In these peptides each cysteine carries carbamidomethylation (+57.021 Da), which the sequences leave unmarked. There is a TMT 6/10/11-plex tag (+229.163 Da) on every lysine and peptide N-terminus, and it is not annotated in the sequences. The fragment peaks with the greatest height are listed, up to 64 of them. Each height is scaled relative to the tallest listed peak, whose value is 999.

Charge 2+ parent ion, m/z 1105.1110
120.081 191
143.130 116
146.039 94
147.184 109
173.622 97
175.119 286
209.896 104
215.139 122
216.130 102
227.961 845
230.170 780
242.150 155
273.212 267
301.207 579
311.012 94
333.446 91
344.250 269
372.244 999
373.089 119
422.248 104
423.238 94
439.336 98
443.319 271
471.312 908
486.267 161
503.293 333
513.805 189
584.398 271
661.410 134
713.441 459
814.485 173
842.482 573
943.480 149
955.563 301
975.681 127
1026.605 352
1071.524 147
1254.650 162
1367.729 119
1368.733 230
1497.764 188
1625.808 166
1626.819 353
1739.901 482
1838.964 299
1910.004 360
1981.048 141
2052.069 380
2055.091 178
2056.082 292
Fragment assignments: 372.244 = b_2 | 471.312 = b_3 | 230.170 = tag ion | 301.207 = b_1 | 842.482 = b_6 | 713.441 = b_5 | 1026.605 = b_8 | 503.293 = y_4 | 955.563 = b_7 | 175.119 = y_1 | 584.398 = b_4 | 443.319 = a_3 | 344.250 = a_2 | 273.212 = a_1 | 120.081 = Imm-F | 814.485 = a_6 | 1625.808 = y_13 | 1254.650 = y_10 | 486.267 = y_4-NH3 | 242.150 = LQ internal | 215.139 = LT internal | 1367.729 = y_11
Match: AAVIEELALQYFENLTR - 99%
PTMs: only the fixed ones
Formula: C98[13C]4H162N23[15N]O30
Theoretical neutral mass: 2208.1993 Da
Precursor mass error: +3.7 ppm
Explained intensity: 58%
Observed mass: 2208.207 Da

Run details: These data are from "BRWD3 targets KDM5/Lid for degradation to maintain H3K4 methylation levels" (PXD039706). organism=Drosophila melanogaster. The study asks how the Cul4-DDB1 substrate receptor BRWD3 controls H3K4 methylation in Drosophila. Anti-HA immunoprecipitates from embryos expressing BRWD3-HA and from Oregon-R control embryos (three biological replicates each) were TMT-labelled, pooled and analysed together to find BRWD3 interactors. Sample details: material: embryos; time: 18-24 h after egg laying; extract: anti-HA immunoprecipitation; mixed conditions: BRWD3-HA IP and Oregon-R control IP, 3 replicates each. Peptides were generated by digestion with trypsin. Mass spectrometer Orbitrap Fusion, fragmentation HCD.